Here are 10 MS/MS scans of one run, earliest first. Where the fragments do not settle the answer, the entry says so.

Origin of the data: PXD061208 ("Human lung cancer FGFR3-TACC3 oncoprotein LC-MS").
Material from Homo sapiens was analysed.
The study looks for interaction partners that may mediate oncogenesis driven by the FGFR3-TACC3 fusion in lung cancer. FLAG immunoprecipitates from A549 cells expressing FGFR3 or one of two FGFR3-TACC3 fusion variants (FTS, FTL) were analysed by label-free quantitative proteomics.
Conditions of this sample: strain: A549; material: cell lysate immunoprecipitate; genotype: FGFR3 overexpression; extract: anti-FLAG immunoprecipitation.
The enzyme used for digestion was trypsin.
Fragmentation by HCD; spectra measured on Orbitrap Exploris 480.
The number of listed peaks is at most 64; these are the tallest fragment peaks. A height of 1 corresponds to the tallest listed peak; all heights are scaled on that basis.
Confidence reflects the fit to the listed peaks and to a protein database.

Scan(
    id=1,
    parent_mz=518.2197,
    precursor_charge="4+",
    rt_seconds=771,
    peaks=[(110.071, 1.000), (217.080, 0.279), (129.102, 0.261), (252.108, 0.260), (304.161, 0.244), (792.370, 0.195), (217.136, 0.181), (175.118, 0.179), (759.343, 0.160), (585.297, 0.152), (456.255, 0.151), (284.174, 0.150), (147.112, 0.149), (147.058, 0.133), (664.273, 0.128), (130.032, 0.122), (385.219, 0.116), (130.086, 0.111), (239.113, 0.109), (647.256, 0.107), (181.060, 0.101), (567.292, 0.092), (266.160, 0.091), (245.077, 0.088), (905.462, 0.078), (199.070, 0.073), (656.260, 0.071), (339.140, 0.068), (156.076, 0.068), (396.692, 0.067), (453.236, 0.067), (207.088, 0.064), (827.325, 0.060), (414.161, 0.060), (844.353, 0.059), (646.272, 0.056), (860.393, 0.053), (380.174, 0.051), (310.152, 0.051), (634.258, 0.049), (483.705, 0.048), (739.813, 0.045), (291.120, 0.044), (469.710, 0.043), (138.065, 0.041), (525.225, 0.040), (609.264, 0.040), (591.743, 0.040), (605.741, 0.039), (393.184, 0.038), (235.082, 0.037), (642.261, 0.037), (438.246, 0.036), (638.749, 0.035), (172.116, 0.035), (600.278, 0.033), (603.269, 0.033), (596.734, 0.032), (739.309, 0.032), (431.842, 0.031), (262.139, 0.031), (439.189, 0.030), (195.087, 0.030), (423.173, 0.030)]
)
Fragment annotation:
- 110.071: imm. H
- 217.080: a2
- 129.102: y1-H2O
- 759.343: y6
- 585.297: y5
- 456.255: y4
- 284.174: y2
- 147.112: y1
- 385.219: y3
- 130.086: y1-NH3
- 239.113: int(TH)
- 647.256: b10-H2O 2+
- 567.292: y5-H2O
- 266.160: y2-H2O
- 245.077: b2
- 656.260: b10 2+
- 860.393: y7
- 380.174: y6 2+
- 310.152: int(ATH)
- 609.264: y14 3+
- 605.741: b9 2+
- 438.246: y4-H2O
- 596.734: b9-H2O 2+
- 439.189: int(EATH)
Candidate sequences:
* DEYERH[+15.9949]NSYTC[+71.0371]EATHK	0.35
Observed mass: 2068.850 Da

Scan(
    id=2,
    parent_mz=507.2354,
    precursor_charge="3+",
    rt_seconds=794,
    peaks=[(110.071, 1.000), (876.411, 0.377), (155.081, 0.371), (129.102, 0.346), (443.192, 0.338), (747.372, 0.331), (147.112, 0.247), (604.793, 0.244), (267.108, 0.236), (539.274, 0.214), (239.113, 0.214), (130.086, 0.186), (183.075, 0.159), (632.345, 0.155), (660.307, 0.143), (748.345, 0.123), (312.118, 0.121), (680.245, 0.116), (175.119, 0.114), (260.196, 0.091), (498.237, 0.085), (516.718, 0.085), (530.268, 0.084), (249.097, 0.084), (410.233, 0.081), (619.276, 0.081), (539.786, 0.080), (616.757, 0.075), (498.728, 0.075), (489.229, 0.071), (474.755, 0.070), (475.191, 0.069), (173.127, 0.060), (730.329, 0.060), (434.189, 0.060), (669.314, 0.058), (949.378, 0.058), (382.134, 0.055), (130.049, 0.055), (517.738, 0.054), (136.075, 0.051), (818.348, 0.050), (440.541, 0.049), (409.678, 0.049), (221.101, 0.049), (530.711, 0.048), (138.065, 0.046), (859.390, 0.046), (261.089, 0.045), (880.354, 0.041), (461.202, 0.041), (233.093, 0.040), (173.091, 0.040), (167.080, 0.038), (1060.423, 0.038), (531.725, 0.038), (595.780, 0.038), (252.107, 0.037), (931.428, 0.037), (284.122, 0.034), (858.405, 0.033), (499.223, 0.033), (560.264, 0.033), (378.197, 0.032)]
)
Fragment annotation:
- 110.071: imm. H
- 129.102: y1-H2O
- 147.112: y1
- 604.793: y9 2+
- 539.274: y8 2+
- 130.086: y1-NH3
- 183.075: b2-H2O
- 660.307: y10 2+
- 312.118: b3
- 260.196: y2
- 530.268: y8-H2O 2+
- 410.233: y6 2+
- 474.755: y7 2+
- 440.541: y10 3+
- 173.091: a2
- 284.122: a3
- 560.264: int(HREH)
Candidate sequences:
* EAE[-18.0106]MEEHREHIK	0.60
* E[-18.0106]AEMEEHREHIK	0.25
The doubt is over which residue is modified.
Protein's organism: Homo sapiens
Observed mass: 1518.684 Da

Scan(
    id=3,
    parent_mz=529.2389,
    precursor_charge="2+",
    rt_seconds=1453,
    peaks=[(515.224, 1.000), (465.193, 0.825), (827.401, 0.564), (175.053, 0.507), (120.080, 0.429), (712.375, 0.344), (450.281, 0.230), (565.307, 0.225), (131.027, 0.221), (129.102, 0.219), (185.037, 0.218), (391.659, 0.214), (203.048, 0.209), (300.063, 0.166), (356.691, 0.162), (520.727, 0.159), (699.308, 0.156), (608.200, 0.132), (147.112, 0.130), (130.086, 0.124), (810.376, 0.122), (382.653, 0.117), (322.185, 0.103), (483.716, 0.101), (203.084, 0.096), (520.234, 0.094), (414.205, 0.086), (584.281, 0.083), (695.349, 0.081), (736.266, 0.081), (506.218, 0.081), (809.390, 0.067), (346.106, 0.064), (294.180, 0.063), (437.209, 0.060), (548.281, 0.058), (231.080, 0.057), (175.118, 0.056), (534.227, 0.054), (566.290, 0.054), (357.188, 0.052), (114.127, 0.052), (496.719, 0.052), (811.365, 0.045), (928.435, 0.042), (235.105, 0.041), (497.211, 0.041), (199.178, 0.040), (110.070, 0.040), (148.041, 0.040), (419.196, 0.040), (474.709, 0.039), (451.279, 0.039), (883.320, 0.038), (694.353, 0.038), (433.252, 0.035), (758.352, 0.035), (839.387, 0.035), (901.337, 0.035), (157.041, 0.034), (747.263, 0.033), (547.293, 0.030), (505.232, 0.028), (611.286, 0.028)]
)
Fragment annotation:
- 827.401: y6
- 120.080: imm. F
- 712.375: y5
- 450.281: y3
- 565.307: y4
- 129.102: y1-H2O
- 356.691: y5 2+
- 520.727: precursor-NH3 2+
- 608.200: b5
- 147.112: y1
- 130.086: y1-NH3
- 810.376: y6-NH3
- 382.653: b6 2+
- 203.084: a2
- 520.234: precursor-H2O 2+
- 414.205: y6 2+
- 695.349: y5-NH3
- 809.390: y6-H2O
- 346.106: b3
- 294.180: y2
- 548.281: y4-NH3
- 231.080: b2
- 534.227: int(DFDR)
- 433.252: y3-NH3
- 547.293: y4-H2O
Candidate sequences:
* M[+15.9949]T[-18.0106]DFDRFK	0.90
Protein's organism: Homo sapiens
Observed mass: 1056.463 Da

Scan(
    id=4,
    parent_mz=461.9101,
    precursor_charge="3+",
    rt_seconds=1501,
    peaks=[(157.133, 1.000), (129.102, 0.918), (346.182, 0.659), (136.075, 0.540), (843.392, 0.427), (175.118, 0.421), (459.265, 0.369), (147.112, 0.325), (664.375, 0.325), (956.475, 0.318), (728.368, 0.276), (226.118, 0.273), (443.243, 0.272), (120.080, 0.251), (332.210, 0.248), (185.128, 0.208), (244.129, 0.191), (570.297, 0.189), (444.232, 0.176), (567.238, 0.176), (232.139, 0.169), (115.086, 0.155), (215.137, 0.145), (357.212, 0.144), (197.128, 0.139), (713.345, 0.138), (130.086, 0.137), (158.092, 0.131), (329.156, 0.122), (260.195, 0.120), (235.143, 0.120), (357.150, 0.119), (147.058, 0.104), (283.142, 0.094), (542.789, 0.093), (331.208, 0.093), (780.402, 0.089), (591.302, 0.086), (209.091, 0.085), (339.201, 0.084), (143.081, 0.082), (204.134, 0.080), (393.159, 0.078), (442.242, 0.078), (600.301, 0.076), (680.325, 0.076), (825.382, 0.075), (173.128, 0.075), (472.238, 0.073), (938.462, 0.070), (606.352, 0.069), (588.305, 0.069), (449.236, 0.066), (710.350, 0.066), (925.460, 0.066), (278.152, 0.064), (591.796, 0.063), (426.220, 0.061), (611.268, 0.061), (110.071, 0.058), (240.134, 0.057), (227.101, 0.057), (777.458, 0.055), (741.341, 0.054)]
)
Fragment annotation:
- 157.133: a2
- 346.182: y3
- 843.392: y8
- 175.118: y1
- 459.265: y4
- 956.475: y9
- 728.368: y7
- 185.128: b2
- 244.129: int(DK)
- 570.297: y5-H2O
- 232.139: y2
- 357.212: int(LDK)
- 158.092: y1-NH3
- 329.156: y3-NH3
- 542.789: y10 2+
- 591.302: y11-H2O 2+
- 442.242: y4-NH3
- 600.301: y11 2+
- 825.382: y8-H2O
- 472.238: int(DKLD)
- 938.462: y9-H2O
- 588.305: y5
- 710.350: y7-H2O
- 925.460: b9
Candidate sequences:
* ALDKLDGT[-18.0106]EINGR	0.70
* ALDKLDGTE[-18.0106]INGR	0.15
The doubt is over which residue is modified.
Protein's organism: Homo sapiens
Observed mass: 1382.708 Da

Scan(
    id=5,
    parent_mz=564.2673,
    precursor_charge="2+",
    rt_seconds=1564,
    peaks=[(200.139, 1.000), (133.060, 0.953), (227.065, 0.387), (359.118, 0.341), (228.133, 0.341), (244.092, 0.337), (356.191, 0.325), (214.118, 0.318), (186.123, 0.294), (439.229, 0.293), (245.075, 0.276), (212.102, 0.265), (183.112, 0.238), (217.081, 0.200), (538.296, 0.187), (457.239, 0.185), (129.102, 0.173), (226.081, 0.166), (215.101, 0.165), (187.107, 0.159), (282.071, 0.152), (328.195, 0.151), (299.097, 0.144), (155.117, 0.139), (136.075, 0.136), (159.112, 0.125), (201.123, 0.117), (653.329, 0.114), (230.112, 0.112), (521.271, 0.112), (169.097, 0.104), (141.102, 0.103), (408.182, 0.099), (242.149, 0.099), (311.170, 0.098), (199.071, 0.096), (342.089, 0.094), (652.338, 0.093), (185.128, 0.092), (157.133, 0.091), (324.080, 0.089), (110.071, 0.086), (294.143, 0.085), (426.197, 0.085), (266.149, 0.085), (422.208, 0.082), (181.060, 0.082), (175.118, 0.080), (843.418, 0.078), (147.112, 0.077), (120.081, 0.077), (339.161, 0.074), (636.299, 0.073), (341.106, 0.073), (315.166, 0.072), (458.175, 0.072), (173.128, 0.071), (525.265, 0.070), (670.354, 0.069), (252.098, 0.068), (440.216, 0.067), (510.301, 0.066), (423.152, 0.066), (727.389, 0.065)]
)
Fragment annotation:
- 200.139: a2
- 133.060: y1
- 227.065: y2-NH3
- 359.118: y3
- 228.133: b2
- 244.092: y2
- 356.191: b3
- 214.118: int(VN)
- 186.123: int(VN-CO)
- 439.229: b4-H2O
- 212.102: int(QT-H2O)
- 183.112: int(TV-H2O)
- 538.296: b5-H2O
- 457.239: b4
- 226.081: y2-H2O
- 215.101: int(VD)
- 187.107: int(VD-CO)
- 328.195: a3
- 201.123: int(TV)
- 653.329: b6-NH3
- 230.112: int(QT)
- 242.149: int(LQ)
- 342.089: y3-NH3
- 652.338: b6-H2O
- 339.161: b3-NH3
- 341.106: y3-H2O
- 315.166: int(TVN)
- 173.128: int(TV-CO)
- 670.354: b6
- 440.216: b4-NH3
Candidate sequences:
* NLQTVNVDE[-18.0106]N	0.85
* NLQTVNVD[-18.0106]EN	0.05
The doubt is over which residue is modified.
Protein's organism: Homo sapiens
Observed mass: 1126.520 Da

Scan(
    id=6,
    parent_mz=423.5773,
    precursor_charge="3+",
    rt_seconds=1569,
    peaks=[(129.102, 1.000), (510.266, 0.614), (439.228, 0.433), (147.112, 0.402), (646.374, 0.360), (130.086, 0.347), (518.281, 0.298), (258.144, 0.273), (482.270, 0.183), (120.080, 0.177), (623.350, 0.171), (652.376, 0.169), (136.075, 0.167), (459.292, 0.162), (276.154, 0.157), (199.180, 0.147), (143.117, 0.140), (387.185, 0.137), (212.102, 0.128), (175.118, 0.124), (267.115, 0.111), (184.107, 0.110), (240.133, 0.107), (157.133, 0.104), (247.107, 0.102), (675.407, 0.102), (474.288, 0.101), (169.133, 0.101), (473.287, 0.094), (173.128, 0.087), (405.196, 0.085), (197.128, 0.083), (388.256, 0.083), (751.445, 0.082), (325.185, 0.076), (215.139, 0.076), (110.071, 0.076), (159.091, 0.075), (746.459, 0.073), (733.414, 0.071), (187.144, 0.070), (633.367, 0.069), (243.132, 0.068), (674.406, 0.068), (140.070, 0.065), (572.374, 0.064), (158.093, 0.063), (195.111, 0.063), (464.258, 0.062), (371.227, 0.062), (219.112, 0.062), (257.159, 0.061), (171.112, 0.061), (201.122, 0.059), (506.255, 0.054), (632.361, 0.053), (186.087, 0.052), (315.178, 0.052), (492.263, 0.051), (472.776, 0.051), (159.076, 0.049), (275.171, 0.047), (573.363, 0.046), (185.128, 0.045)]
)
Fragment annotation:
- 129.102: y1-H2O
- 510.266: b5
- 439.228: b4
- 147.112: y1
- 646.374: y5
- 130.086: y1-NH3
- 518.281: y4
- 258.144: y2-H2O
- 482.270: a5
- 623.350: b6
- 276.154: y2
- 387.185: y3-H2O
- 212.102: b2
- 184.107: a2
- 157.133: int(AI-CO)
- 169.133: int(T[-18.0106]L-CO)
- 405.196: y3
- 197.128: int(T[-18.0106]L)
- 751.445: b7
- 325.185: b3
- 215.139: int(LE-CO)
- 243.132: int(LE)
- 158.093: int(NA-CO)
- 464.258: y8-NH3 2+
- 371.227: y6-H2O 2+
- 186.087: int(NA)
- 315.178: y5-NH3 2+
- 472.776: y8 2+
- 185.128: int(AI)
Candidate sequences:
* QT[-18.0106]LNAIKLEEK	0.75
Observed mass: 1267.710 Da

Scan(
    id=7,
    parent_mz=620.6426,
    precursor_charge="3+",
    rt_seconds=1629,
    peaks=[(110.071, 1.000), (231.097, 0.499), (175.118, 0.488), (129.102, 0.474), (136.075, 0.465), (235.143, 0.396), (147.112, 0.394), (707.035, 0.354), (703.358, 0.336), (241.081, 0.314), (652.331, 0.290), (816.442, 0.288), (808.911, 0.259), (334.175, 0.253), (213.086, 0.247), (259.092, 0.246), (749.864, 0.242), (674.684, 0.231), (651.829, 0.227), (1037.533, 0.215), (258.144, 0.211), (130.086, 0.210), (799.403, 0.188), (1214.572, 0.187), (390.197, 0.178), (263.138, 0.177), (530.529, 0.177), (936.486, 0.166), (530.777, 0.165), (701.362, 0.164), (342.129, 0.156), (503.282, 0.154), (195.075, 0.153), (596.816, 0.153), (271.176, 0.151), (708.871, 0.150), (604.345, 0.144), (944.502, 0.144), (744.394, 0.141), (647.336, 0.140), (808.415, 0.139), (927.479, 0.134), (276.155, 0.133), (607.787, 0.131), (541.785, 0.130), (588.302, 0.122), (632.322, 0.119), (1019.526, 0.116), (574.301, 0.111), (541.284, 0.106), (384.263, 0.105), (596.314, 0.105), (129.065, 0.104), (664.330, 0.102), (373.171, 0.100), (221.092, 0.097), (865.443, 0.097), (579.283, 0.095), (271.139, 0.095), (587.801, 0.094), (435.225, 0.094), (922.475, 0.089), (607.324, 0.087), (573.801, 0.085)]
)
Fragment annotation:
- 175.118: y1
- 136.075: imm. Y
- 235.143: a2
- 749.864: y14 2+
- 799.403: y15 2+
- 1214.572: y11
- 263.138: b2
- 530.777: y9 2+
- 647.336: y5
- 607.787: y11 2+
- 664.330: y12 2+
- 579.283: y10 2+
- 271.139: int(VGN)
Candidate sequences:
* VYVGNLGN[-17.0265]NGNKTELER	0.45
* VYVGNLGNN[-17.0265]GNKTELER	0.15
* VYVGNLGNNGN[-17.0265]KTELER	0.15
The doubt is over which residue is modified.
Observed mass: 1858.906 Da

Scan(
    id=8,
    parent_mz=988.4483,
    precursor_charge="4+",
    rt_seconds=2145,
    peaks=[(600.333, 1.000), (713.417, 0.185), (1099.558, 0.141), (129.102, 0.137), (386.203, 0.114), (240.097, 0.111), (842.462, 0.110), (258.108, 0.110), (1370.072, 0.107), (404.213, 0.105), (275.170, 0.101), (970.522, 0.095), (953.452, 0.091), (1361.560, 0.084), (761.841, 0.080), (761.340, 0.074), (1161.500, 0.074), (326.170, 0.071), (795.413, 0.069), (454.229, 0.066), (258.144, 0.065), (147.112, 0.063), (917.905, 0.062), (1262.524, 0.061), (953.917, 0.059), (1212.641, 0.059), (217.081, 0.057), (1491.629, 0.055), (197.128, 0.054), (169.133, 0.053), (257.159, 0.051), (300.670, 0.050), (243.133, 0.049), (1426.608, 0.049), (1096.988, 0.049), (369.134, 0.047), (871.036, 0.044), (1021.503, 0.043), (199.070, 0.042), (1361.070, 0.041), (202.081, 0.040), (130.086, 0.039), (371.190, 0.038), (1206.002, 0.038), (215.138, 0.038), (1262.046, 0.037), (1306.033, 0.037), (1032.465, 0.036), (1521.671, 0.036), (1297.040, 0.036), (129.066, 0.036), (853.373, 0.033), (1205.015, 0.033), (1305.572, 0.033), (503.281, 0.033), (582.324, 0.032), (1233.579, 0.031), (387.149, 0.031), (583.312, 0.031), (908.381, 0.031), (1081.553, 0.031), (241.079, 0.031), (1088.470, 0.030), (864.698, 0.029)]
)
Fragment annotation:
- 600.333: y5
- 713.417: y6
- 1099.558: y9
- 129.102: y1-H2O
- 386.203: y3-H2O
- 240.097: int(EQ-H2O)
- 842.462: y7
- 258.108: int(EQ)
- 1370.072: b25 2+
- 404.213: y3
- 275.170: y2
- 970.522: y8
- 1361.560: b25-NH3 2+
- 761.841: b13 2+ iso1
- 761.340: b13 2+
- 1161.500: b21 2+
- 326.170: int(PVE)
- 795.413: b7
- 454.229: int(PVEQ)
- 258.144: y2-NH3
- 147.112: y1
- 917.905: b16 2+
- 1212.641: y10
- 217.081: int(SE)
- 197.128: int(PV)
- 169.133: int(PV-CO)
- 257.159: y2-H2O
- 300.670: y5 2+
- 243.133: int(EI)
- 1426.608: b26 2+
- 1096.988: b20 2+
- 1021.503: b9
- 199.070: int(SE-H2O)
- 1361.070: b25-H2O 2+
- 202.081: int(SN)
- 130.086: y1-NH3
- 371.190: int(IEQ)
- 215.138: int(EI-CO)
- 1262.046: b23 2+
- 1032.465: b19 2+
- 1521.671: b13
- 1297.040: b24-NH3 2+
- 1205.015: b22 2+
- 503.281: y4
- 582.324: y5-H2O
- 1233.579: b11
- 387.149: int(EQE)
- 583.312: y5-NH3
- 1081.553: y9-H2O
- 1088.470: b20-NH3 2+
Candidate sequences:
* LKN[+0.9840]GFPHPEPDC[+71.0371]NPSEAASEESNSEIEQEIPVEQK	0.80
Observed mass: 3949.764 Da

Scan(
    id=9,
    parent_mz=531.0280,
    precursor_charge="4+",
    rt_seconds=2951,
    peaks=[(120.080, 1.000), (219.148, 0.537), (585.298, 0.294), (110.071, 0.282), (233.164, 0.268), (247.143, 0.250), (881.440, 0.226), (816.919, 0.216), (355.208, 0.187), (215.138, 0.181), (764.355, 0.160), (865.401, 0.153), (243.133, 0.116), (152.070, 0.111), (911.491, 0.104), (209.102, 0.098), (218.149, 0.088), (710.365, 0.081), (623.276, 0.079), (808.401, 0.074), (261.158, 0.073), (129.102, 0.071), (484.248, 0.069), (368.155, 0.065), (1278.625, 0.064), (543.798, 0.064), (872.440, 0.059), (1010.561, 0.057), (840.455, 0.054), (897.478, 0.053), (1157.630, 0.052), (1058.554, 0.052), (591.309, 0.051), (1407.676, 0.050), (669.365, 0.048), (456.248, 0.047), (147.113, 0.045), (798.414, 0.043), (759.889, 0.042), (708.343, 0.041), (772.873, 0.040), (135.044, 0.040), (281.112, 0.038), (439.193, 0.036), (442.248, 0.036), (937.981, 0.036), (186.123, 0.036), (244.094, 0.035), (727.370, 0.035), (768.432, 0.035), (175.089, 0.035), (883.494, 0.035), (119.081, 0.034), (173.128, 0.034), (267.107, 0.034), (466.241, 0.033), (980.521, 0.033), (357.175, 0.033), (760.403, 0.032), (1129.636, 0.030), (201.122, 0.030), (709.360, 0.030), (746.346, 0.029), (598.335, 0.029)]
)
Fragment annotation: nothing assigned
Candidate sequences: no reliable match
Observed mass: 2120.083 Da

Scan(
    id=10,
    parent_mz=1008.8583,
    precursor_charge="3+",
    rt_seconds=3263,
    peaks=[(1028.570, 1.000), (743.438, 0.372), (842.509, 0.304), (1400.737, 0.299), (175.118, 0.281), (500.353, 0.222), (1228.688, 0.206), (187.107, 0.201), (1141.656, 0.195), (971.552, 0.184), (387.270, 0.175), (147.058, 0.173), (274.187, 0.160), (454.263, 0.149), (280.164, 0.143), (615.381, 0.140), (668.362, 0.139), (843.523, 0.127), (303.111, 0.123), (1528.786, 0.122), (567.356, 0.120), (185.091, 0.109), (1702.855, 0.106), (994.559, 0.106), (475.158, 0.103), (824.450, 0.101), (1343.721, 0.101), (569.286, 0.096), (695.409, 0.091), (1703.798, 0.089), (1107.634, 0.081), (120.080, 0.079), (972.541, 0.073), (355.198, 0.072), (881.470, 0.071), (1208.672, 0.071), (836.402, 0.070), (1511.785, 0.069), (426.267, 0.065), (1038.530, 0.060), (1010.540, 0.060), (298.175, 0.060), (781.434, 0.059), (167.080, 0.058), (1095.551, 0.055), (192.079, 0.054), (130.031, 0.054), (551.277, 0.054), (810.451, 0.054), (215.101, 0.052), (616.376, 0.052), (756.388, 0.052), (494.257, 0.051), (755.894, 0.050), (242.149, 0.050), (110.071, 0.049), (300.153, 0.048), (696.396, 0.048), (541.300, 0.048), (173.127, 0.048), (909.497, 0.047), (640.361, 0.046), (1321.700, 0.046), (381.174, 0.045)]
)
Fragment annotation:
- 1028.570: y9
- 743.438: y6
- 842.509: y7
- 1400.737: y13
- 175.118: y1
- 500.353: y4
- 1228.688: y11
- 187.107: a2
- 1141.656: y10
- 971.552: y8
- 387.270: y3
- 274.187: y2
- 454.263: int(PSLGV)
- 280.164: int(PSL-H2O)
- 615.381: y5
- 668.362: b7
- 303.111: int(C[+71.0371]Q)
- 1528.786: y14
- 185.091: int(PS)
- 1702.855: y15
- 475.158: int(C[+71.0371]QGD)
- 1343.721: y12
- 569.286: b6
- 355.198: int(PSLG)
- 1208.672: b12
- 1511.785: y14-NH3
- 1038.530: b10
- 298.175: int(PSL)
- 781.434: b8
- 167.080: int(PS-H2O)
- 1095.551: b11
- 551.277: b6-H2O
- 215.101: b2
- 756.388: y14-NH3 2+
- 494.257: b5-H2O
- 755.894: y14-H2O 2+
- 242.149: int(LQ)
- 300.153: int(EGL)
- 541.300: a6
- 909.497: b9
- 640.361: a7
- 381.174: b4-H2O
Candidate sequences:
* DVPSLGVLQEGLLC[+71.0371]QGDSLGEVQDLLVR at M+1	0.90
Protein's organism: Homo sapiens
Observed mass: 3023.553 Da (M+1 peak)